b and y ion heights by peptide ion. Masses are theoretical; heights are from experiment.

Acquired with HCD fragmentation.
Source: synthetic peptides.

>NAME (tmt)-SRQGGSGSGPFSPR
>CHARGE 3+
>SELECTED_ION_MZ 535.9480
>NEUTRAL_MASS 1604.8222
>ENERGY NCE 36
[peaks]
175.119,20 (y(1))
237.155,10 (b(2)^2)
272.172,18 (y(2))
301.185,3 (b(3)^2)
302.166,22 (y(5)^2)
317.202,2 (b(1))
329.695,2 (b(4)^2)
330.677,6 (y(6)^2)
358.206,4 (b(5)^2)
359.204,17 (y(3))
401.722,5 (b(6)^2)
430.233,7 (b(7)^2)
473.303,7 (b(2))
473.749,10 (b(8)^2)
502.260,100 (b(9)^2)
506.272,24 (y(4))
550.786,23 (b(10)^2)
603.325,41 (y(5))
624.320,71 (b(11)^2)
645.321,6 (y(13)^2)
660.346,42 (y(6))
667.836,64 (b(12)^2)
716.363,16 (b(13)^2)
747.378,24 (y(7))
804.400,29 (y(8))
859.458,2 (b(7))
891.432,15 (y(9))
946.490,2 (b(8))
948.453,12 (y(10))
1003.512,20 (b(9))
1005.475,17 (y(11))
1133.533,12 (y(12))
//

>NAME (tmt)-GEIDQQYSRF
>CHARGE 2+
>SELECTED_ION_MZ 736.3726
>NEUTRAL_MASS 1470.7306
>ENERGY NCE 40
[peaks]
166.086,3 (y(1))
287.192,13 (b(1))
322.187,7 (y(2))
409.219,7 (y(3))
416.234,55 (b(2))
529.318,35 (b(3))
572.283,6 (y(4))
644.345,100 (b(4))
653.833,8 (b(9)^2)
700.341,5 (y(5))
772.404,29 (b(5))
828.400,56 (y(6))
900.462,26 (b(6))
943.427,5 (y(7))
1056.511,7 (y(8))
1063.526,3 (b(7))
1150.558,6 (b(8))
1185.553,1 (y(9))
//

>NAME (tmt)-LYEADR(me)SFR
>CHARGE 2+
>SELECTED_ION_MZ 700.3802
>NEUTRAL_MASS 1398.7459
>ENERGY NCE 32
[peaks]
290.172,6 (y(4)^2)
322.187,5 (y(2))
343.254,38 (b(1))
383.204,5 (y(6)^2)
409.219,15 (y(3))
496.274,7 (b(6)^2)
506.318,12 (b(2))
529.257,3 (y(8)^2)
539.790,6 (b(7)^2)
579.336,71 (y(4))
613.324,57 (b(8)^2)
635.360,32 (b(3))
706.397,8 (b(4))
765.400,12 (y(6))
821.424,100 (b(5))
991.541,5 (b(6))
1057.506,8 (y(8))
1225.641,16 (b(8))
//

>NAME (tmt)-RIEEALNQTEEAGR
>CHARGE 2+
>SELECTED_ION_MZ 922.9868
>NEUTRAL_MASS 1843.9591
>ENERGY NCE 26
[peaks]
175.119,31 (y(1))
232.140,9 (y(2))
303.178,100 (y(3))
386.271,48 (b(1))
432.220,71 (y(4))
499.355,6 (b(2))
561.263,7 (y(5))
592.335,6 (b(8)^2)
628.398,68 (b(3))
662.310,9 (y(6))
707.380,7 (b(10)^2)
757.441,59 (b(4))
771.902,18 (b(11)^2)
790.369,7 (y(7))
807.420,21 (b(12)^2)
835.931,16 (b(13)^2)
904.412,7 (y(8))
1088.533,40 (y(10))
1217.576,26 (y(11))
1413.754,17 (b(10))
1459.702,10 (y(13))
1542.796,16 (b(11))
//

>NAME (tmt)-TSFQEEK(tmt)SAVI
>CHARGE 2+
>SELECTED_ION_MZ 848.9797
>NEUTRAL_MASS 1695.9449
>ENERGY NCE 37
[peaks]
231.170,7 (y(2))
331.218,34 (b(1))
418.250,23 (b(2))
565.318,14 (b(3))
654.864,37 (b(7)^2)
683.874,4 (y(10)^2)
693.377,21 (b(4))
698.380,60 (b(8)^2)
733.898,100 (b(9)^2)
746.497,18 (y(5))
783.432,70 (b(10)^2)
822.419,18 (b(5))
875.540,16 (y(6))
951.462,18 (b(6))
1004.583,9 (y(7))
1132.641,7 (y(8))
1279.710,5 (y(9))
1366.742,10 (y(10))
//

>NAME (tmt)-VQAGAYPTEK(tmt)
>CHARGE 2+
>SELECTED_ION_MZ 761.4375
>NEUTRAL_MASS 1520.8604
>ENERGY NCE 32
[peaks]
329.239,51 (b(1))
376.276,55 (y(1))
457.297,41 (b(2))
505.318,18 (y(2))
528.334,26 (b(3))
585.356,19 (b(4))
606.366,7 (y(3))
656.393,43 (b(5))
703.419,100 (y(4))
819.456,64 (b(6))
866.482,28 (y(5))
937.519,9 (y(6))
994.541,42 (y(7))
1065.578,36 (y(8))
1146.599,18 (b(9))
1193.636,33 (y(9))
//

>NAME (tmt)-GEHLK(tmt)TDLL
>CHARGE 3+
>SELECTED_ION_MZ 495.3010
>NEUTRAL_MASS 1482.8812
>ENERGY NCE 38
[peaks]
132.102,9 (y(1))
245.186,9 (y(2))
277.150,100 (b(3)^2)
287.192,5 (b(1))
333.692,16 (b(4)^2)
416.234,95 (b(2))
512.321,26 (b(5)^2)
553.293,81 (b(3))
562.845,5 (b(6)^2)
620.359,53 (b(7)^2)
666.377,5 (b(4))
818.518,9 (y(5))
931.603,5 (y(6))
//

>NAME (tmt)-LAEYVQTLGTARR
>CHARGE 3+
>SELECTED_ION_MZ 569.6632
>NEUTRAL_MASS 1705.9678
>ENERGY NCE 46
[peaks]
175.119,42 (y(1))
331.220,1 (y(2))
337.209,2 (y(6)^2)
343.254,19 (b(1))
387.733,2 (y(7)^2)
414.291,27 (b(2))
451.762,2 (y(8)^2)
501.296,3 (y(9)^2)
503.305,1 (y(4))
543.334,100 (b(3))
560.326,7 (y(5))
582.828,2 (y(10)^2)
673.410,4 (y(6))
706.397,49 (b(4))
774.458,3 (y(7))
805.466,11 (b(5))
902.517,1 (y(8))
933.524,3 (b(6))
//

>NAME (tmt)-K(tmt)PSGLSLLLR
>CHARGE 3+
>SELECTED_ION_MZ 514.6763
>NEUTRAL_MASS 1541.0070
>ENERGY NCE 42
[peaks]
175.119,64 (y(1))
288.203,4 (y(2))
294.218,25 (b(1)^2)
301.205,2 (y(5)^2)
342.744,3 (b(2)^2)
386.258,4 (y(7)^2)
401.287,5 (y(3))
414.771,10 (b(4)^2)
471.313,17 (b(5)^2)
478.300,2 (y(9)^2)
514.829,100 (b(6)^2)
571.371,60 (b(7)^2)
587.428,12 (b(1))
601.403,9 (y(5))
627.913,20 (b(8)^2)
684.455,8 (b(9)^2)
714.487,2 (y(6))
771.513,10 (b(3))
858.541,12 (y(8))
955.594,56 (y(9))
1028.651,3 (b(6))
//

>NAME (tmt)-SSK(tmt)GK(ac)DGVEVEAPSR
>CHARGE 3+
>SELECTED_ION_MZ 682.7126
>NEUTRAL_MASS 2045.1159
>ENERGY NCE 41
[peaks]
175.119,69 (y(1))
262.151,6 (y(2))
317.202,22 (b(1))
359.204,39 (y(3))
381.250,7 (b(3)^2)
404.234,11 (b(2))
409.760,5 (b(4)^2)
430.241,100 (y(4))
494.813,13 (b(5)^2)
552.327,76 (b(6)^2)
559.283,13 (y(5))
580.837,34 (b(7)^2)
630.372,21 (b(8)^2)
658.352,23 (y(6))
694.893,39 (b(9)^2)
744.427,8 (b(10)^2)
787.394,11 (y(7))
808.948,8 (b(11)^2)
844.467,3 (b(12)^2)
865.468,2 (y(14)^2)
886.463,2 (y(8))
936.509,5 (b(14)^2)
943.484,45 (y(9))
1058.511,5 (y(10))
1160.668,2 (b(7))
1228.617,1 (y(11))
1285.638,2 (y(12))
//

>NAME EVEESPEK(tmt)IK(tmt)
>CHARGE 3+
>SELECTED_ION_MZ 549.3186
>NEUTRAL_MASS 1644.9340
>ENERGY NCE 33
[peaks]
229.118,7 (b(2))
358.161,4 (b(3))
376.276,22 (y(1))
423.812,8 (y(3)^2)
488.334,8 (y(4)^2)
489.360,9 (y(2))
536.860,100 (y(5)^2)
580.376,61 (y(6)^2)
644.897,38 (y(7)^2)
709.419,54 (y(8)^2)
//